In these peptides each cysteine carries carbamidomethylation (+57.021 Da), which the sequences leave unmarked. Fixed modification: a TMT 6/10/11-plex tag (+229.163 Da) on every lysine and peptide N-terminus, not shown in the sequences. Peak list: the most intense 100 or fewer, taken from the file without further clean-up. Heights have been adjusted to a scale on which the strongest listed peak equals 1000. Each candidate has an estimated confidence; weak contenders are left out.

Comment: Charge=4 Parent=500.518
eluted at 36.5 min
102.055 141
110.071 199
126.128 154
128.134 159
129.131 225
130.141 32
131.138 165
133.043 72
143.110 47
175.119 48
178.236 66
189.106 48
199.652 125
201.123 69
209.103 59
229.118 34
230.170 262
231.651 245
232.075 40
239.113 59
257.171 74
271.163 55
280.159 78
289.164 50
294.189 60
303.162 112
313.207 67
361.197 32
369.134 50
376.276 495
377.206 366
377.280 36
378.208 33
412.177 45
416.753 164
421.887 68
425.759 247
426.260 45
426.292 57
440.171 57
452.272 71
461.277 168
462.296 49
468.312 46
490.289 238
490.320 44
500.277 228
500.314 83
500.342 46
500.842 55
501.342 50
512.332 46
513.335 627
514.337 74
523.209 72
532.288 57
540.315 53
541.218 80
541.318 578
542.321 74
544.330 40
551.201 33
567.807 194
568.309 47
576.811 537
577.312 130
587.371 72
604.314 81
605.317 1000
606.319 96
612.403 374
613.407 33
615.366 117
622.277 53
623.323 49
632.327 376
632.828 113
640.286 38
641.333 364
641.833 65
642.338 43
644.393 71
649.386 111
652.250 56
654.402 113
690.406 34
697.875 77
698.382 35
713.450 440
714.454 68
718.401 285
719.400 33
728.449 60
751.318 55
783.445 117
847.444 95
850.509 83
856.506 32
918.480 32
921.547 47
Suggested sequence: M[+15.9949]IDIEACAHTVHK, near certain
Modified residues: oxidation on M1; Elemental formula: C80[13C]8H145N21[15N]2O25S2; Cleavages seen: 12 of 12; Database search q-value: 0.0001; Taxon: Felis catus; Neutral mass: 1998.043 Da
Annotation: immonium E 102.055; immonium H 110.071; reporter 126.128; reporter 128.134; reporter 129.131; reporter 130.141; reporter 131.138; immonium C(cam) 133.043; int. TV 201.123; int. AH 209.103; int. ID 229.118; intact tag 230.170; int. AC 232.075; int. HT 239.113; y2²⁺ 257.171; y7³⁺ 361.197; int. CAH 369.134; y1 376.276; b1 377.206; y1 isotope 377.280; b1 isotope 378.208; y5-H2O²⁺ 416.753; y5²⁺ 425.759; y5²⁺ isotope 426.260; b2-CH4SO 426.292; int. ACAH 440.171; y6-H2O²⁺ 452.272; y6²⁺ 461.277; a2 462.296; b2 490.289; y2 513.335; y2 isotope 514.337; y7-H2O²⁺ 532.288; b3-CH4SO 541.318; b3-CH4SO isotope 542.321; y8-H2O²⁺ 567.807; y8-H2O²⁺ isotope 568.309; y8²⁺ 576.811; y8²⁺ isotope 577.312; b3 605.317; b3 isotope 606.319; y3 612.403; y3 isotope 613.407; y9-H2O²⁺ 632.327; y9-H2O²⁺ isotope 632.828; y9²⁺ 641.333; y9²⁺ isotope 641.833; y9²⁺ 2nd isotope 642.338; b4-CH4SO 654.402; a4 690.406; y10²⁺ 697.875; y10²⁺ isotope 698.382; y4 713.450; y4 isotope 714.454; b4 718.401; b4 isotope 719.400; b5-CH4SO 783.445; b5 847.444; y5 850.509; b6 918.480; y6 921.547

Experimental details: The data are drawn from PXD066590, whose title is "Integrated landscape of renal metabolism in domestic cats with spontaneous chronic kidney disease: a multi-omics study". Organism of origin: Felis catus. Experimental condition: material: kidney medulla. Protease for the digest: trypsin. Data acquired on Orbitrap Fusion Lumos.